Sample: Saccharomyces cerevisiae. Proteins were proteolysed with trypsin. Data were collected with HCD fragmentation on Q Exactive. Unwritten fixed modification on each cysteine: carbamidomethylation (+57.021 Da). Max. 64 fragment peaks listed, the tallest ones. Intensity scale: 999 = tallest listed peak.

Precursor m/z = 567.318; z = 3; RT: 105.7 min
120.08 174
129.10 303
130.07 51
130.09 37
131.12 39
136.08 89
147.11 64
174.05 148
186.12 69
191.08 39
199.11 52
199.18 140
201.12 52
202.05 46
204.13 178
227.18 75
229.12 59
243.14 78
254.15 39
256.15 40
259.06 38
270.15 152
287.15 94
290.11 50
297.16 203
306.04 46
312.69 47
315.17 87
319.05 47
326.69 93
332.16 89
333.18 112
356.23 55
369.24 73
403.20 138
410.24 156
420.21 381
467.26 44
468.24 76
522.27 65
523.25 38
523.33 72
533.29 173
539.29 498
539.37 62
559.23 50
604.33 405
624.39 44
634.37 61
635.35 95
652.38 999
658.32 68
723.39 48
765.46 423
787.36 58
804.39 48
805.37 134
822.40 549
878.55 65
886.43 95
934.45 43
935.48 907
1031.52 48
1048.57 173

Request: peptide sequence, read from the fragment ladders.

Charge 3+ and m/z 567.318 put the neutral mass of the precursor at 1698.932 Da.

From the C-terminus, the y series, with water plus one proton (19.018) as its origin:
y1 147.11: +128.09 = K
y2 204.13: +57.02 = G
y3 333.18: +129.05 = E
y4 420.21: +87.03 = S
y5 533.29: +113.08 = L/I
y6 604.33: +71.04 = A
y? 822.40: +218.07 = a gap, perhaps A + M(+15.99), or M + S
y? 935.48: +113.08 = L/I
y? 1048.57: +113.09 = L/I
From the last y ion to the intact peptide (MH+): 651.37 = a gap that this step does not resolve

b series from the N-terminal end, starting value H+ (1.007):
b? 243.14: +242.13 = a gap, perhaps E + L/I, or K + N
b? 539.29: +296.15 = a gap that this step does not resolve
b? 652.38: +113.09 = L/I
b? 765.46: +113.08 = L/I
b? 878.55: +113.09 = L/I

Putting the steps together: <gap 242.13><gap 296.15>LLL<gap 218.07>ALSEGK. This is not a full sequence. Any L could be I.

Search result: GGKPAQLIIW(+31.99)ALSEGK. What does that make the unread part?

242.13 = GGK (calculated 242.138)
296.15 = PAQ (calculated 296.148)
218.07 = W(+31.99) (calculated 218.069)
The whole peptide comes to 1698.930 Da, against 1698.932 measured.

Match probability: 90%
Peak identities: {"y1-H2O": 129.10, "y1-NH3": 130.09, "y1": 147.11, "y2-H2O": 186.12, "internal-LI-CO": 199.18, "internal-LS": 201.12, "y2": 204.13, "internal-LI": 227.18, "b3": 243.14, "b6++": 270.15, "internal-W(+31.99)A": 290.11, "internal-PAQ": 297.16, "y3-H2O": 315.17, "b7++": 326.69, "internal-IW(+31.99)": 332.16, "y3": 333.18, "internal-IW(+31.99)A": 403.20, "internal-PAQL": 410.24, "y4": 420.21, "b6-NH3": 522.27, "internal-PAQLI": 523.33, "y5": 533.29, "b6": 539.29, "y6": 604.33, "b7-H2O": 634.37, "b7-NH3": 635.35, "b7": 652.38, "b8": 765.46, "y7-H2O": 804.39, "y7-NH3": 805.37, "y7": 822.40, "b9": 878.55, "y8": 935.48, "y9": 1048.57}